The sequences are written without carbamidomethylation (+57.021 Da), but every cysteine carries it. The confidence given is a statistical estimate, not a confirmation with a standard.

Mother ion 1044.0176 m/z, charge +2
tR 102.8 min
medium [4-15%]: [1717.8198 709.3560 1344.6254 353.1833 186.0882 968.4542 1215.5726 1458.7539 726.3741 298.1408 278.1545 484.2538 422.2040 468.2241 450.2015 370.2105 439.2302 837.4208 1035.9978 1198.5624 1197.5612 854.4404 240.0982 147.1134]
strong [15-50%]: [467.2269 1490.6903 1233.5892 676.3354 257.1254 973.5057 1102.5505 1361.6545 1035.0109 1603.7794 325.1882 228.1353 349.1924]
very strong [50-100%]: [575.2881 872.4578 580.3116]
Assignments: 147.1134 y1; 186.0882 b2; 228.1353 int LN; 240.0982 b3-NH3; 257.1254 b3; 278.1545 y2; 298.1408 int PEA; 349.1924 y3; 353.1833 b4-NH3; 370.2105 b4; 467.2269 b5-NH3; 484.2538 b5; 575.2881 y5; 580.3116 b6-NH3; 676.3354 y6; 709.3560 b7-NH3; 726.3741 b7; 837.4208 b8-NH3; 854.4404 b8; 872.4578 y8; 968.4542 b9-NH3; 973.5057 y9; 1035.0109 p-H2O(2+); 1102.5505 y10; 1197.5612 b11-H2O; 1198.5624 b11-H2O+i; 1215.5726 b11; 1233.5892 y11; 1344.6254 y12-NH3; 1361.6545 y12; 1490.6903 y13; 1603.7794 y14; 1717.8198 y15
Candidates, best first:
  QGALNLEQMETPVTPEAMK (almost certain)
Elemental formula: C88H147N23O31S2
Calculated monoisotopic mass: 2086.0075 Da
Matched intensity: 92%
Backbone bonds with an ion: 15 of 18
Protein's organism: Nematostella vectensis
Measured neutral mass: 2086.021 Da

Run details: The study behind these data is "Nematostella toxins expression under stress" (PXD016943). The sample analysed here came from Nematostella vectensis. Proteolytic enzyme: trypsin. Instrument and fragmentation method: Q Exactive, HCD.